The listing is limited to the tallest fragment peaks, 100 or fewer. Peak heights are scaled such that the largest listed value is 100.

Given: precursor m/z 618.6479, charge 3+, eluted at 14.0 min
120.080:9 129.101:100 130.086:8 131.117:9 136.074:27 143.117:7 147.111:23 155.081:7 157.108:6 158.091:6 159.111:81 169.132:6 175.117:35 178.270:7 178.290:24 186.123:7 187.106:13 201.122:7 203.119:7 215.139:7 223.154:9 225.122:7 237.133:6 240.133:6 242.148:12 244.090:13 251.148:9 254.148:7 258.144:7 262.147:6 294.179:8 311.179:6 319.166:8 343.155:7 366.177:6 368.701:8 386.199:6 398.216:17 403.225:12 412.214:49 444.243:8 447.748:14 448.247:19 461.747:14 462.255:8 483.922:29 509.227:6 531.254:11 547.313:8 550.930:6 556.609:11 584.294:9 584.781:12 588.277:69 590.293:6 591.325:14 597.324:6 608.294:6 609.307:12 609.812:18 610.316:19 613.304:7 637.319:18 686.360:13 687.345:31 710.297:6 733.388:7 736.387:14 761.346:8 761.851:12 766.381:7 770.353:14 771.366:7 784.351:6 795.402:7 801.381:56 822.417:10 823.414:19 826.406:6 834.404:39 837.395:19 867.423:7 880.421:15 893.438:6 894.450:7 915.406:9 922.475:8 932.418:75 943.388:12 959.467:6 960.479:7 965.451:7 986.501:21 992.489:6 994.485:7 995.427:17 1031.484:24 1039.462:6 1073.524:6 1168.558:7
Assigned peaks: y1 at 175.117; y4 at 531.254; y5 at 588.277; y6 at 687.345; y7 at 801.381; y8 at 932.418; y9 at 1031.484; y10 at 1168.558; y10++ at 584.781; y13++ at 770.353; y14++ at 834.404; y14+++ at 556.609; b2 at 187.106; b4 at 444.243; b6 at 686.360; b7 at 823.414; b7++ at 412.214; b8 at 922.475; b8++ at 461.747; b10++ at 584.294; y1-H2O at 157.108; y1-NH3 at 158.091; y7-NH3 at 784.351; y8-NH3 at 915.406; y13-H2O++ at 761.346; y13-NH3++ at 761.851; a2 at 159.111; internal EIEH at 509.227
Match: SVKEIEHVMNVGNQNR, 99%
Calculated monoisotopic mass: 1852.9214 Da | Error: +0.3 ppm | Explained intensity: 44% | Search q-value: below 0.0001 | Protein match: Kinesin-like protein KIF3B (Kif3b, Q61771) | Organism: Mus musculus | Precursor neutral mass: 1852.922 Da

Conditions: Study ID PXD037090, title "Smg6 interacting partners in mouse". Sampled organism(s): Mus musculus. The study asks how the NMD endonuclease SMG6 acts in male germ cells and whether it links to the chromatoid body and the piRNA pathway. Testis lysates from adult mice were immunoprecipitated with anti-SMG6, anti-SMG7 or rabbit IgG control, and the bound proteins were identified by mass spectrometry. The sample: material: chromatoid body from testis; genotype: Smg6 germ-cell conditional knockout (Ngn3-Cre); extract: DDX4 immunoprecipitation (chromatoid body isolation). Cleavage enzyme: trypsin. Instrument: LTQ Orbitrap Elite (fragmentation by HCD).